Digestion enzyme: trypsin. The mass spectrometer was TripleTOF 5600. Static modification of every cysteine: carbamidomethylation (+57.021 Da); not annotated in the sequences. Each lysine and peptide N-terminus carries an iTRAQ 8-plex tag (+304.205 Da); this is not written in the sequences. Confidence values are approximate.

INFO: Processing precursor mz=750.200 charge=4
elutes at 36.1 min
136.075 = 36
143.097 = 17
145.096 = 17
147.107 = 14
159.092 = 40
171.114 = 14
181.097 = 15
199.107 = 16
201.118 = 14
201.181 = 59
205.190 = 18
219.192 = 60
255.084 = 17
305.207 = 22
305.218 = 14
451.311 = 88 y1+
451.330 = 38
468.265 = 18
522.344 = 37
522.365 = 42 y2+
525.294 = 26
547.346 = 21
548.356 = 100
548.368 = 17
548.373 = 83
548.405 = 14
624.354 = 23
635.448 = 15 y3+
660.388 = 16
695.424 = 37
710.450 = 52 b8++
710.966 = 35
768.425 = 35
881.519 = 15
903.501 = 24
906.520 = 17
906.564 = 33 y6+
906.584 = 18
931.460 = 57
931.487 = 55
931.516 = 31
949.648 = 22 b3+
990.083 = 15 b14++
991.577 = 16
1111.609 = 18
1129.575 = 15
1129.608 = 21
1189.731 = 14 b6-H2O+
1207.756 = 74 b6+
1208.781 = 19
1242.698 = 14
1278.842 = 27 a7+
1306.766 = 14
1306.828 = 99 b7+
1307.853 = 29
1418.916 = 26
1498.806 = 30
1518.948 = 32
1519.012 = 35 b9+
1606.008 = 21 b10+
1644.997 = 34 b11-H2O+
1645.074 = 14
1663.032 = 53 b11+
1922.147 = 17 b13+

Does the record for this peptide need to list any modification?
No.

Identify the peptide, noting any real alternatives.
KLVGSNVLVSGMQGLGVDIAK, probability 99%